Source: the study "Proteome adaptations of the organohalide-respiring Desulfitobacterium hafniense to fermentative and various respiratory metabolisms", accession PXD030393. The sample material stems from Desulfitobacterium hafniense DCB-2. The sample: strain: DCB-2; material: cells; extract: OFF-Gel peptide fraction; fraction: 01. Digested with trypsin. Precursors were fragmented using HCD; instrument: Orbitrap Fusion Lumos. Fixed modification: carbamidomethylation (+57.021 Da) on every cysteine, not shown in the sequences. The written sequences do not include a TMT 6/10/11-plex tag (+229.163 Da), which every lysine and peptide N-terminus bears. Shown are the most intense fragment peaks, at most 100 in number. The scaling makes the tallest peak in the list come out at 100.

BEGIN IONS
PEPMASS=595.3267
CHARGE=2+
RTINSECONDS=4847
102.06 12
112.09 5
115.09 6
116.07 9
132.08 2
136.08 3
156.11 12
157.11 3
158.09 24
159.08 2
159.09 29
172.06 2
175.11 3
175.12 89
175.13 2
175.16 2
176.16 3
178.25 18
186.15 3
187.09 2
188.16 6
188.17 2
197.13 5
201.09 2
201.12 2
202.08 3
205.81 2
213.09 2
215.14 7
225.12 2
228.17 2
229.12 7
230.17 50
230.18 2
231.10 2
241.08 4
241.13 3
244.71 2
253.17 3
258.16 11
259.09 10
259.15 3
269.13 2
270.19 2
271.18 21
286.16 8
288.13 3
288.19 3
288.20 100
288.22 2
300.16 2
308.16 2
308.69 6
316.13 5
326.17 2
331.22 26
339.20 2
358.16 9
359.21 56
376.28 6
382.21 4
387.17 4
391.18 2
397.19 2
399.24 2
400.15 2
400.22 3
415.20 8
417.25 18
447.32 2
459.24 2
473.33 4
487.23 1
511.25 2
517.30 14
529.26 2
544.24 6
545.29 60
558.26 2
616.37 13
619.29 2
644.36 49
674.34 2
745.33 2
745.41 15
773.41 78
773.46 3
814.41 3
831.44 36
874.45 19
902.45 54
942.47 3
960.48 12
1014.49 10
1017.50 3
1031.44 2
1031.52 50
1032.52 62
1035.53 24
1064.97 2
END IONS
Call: EWVEEIR, probability 0.99
Modifications: only the fixed ones | Formula: C51[13C]4H85N12[15N]O16 | Theoretical neutral mass: 1188.6342 Da | Intensity explained: 71% | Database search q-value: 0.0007 | Residues the ladder does not order: none
Peak labels: 175.12 [y1] | 288.20 [y2] | 417.25 [y3] | 831.44 [y6] | 359.21 [b1] | 545.29 [b2] | 644.36 [b3] | 773.41 [b4] | 902.45 [b5] | 157.11 [y1-H2O] | 158.09 [y1-NH3] | 270.19 [y2-H2O] | 271.18 [y2-NH3] | 399.24 [y3-H2O] | 400.22 [y3-NH3] | 529.26 [y4-NH3] | 814.41 [y6-NH3] | 331.22 [a1] | 517.30 [a2] | 616.37 [a3] | 745.41 [a4] | 874.45 [a5] | 201.12 [int VE-CO] | 229.12 [int VE] | 231.10 [int EE-CO] | 241.08 [int EE-H2O] | 258.16 [int WV-CO] | 259.09 [int EE] | 286.16 [int WV] | 358.16 [int VEE] | 397.19 [int WVE-H2O] | 415.20 [int WVE] | 544.24 [int WVEE] | 102.06 [imm E] | 112.09 [imm R-NH3] | 159.09 [imm W] | 230.17 [intact tag]